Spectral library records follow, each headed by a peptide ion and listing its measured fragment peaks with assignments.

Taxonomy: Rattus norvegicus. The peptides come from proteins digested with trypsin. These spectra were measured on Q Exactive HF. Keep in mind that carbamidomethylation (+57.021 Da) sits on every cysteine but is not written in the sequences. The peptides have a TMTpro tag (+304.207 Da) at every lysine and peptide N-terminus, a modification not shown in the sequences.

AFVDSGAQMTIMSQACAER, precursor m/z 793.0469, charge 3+
110.071	13	?
120.081	7	immonium F
136.076	5	?
175.119	21	y1
185.056	6	?
187.144	6	?
200.103	9	internal AQ
215.085	4	?
216.098	5	internal SQ
230.170	8	?
242.077	6	?
263.139	5	?
304.162	4	y2
305.215	7	intact tag
323.225	12	?
326.117	4	?
343.144	11	?
375.199	6	y3
376.252	15	b1
451.320	17	?
518.204	4	y4-NH3
523.321	38	b2
535.230	13	y4
564.405	5	?
595.373	5	?
606.267	21	y5
622.389	44	b3
647.826	5	?
717.300	4	y6-NH3
724.419	5	?
734.326	19	y6
737.416	54	b4
804.332	4	y7-NH3
806.438	20	b5-H2O
821.358	69	y7
824.449	20	b5
863.459	58	b6-H2O
881.470	64	b6
892.489	5	?
924.514	9	a7
934.496	7	b7-H2O
936.570	10	?
952.399	100	y8
952.506	71	b7
969.537	4	?
975.618	6	?
1035.639	4	?
1065.483	43	y9
1080.567	31	b8
1166.531	56	y10
1211.606	11	b9
1294.645	10	b10-H2O
1297.572	27	y11
1312.654	9	b10
1400.793	6	?
1423.704	8	?
1428.715	19	?
1516.881	6	?
1520.859	12	?
1584.840	35	?
1656.977	4	?
1684.974	8	?
2219.277	7	?
2375.404	8	?
Chance of being right: 0.99

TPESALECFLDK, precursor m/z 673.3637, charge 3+
110.071	5	?
120.081	47	immonium F
136.076	6	?
172.072	6	?
186.113	7	?
214.108	8	?
230.170	8	?
233.165	4	?
240.134	5	?
243.109	4	?
243.134	6	internal LE
280.111	12	internal CF-CO
285.144	4	?
290.080	4	internal EC
305.215	11	intact tag
308.107	5	internal CF
312.156	6	?
321.210	5	?
344.146	6	?
348.257	5	?
376.252	10	?
388.288	7	?
400.170	4	?
406.262	28	b1
451.320	51	y1
489.336	19	?
548.373	4	?
558.358	10	?
564.405	4	?
565.344	4	?
566.347	66	y2
576.368	26	?
581.362	4	?
611.351	12	?
629.395	18	?
632.358	16	b3
647.406	25	?
655.391	23	?
679.432	44	y3
701.379	35	b4-H2O
704.427	35	?
719.390	29	b4
742.392	3	?
751.469	4	?
762.432	7	a5
772.417	35	b5-H2O
789.425	5	?
790.427	100	b5
790.473	5	?
799.414	9	?
801.443	4	?
818.469	90	?
826.500	18	y4
903.510	29	b6
931.554	13	?
986.531	11	y5
1032.554	32	b7
1046.579	4	?
1101.576	15	?
1115.574	4	y6
1144.581	6	?
1161.608	8	?
1192.584	5	b8
1232.645	4	?
Chance of being right: 0.99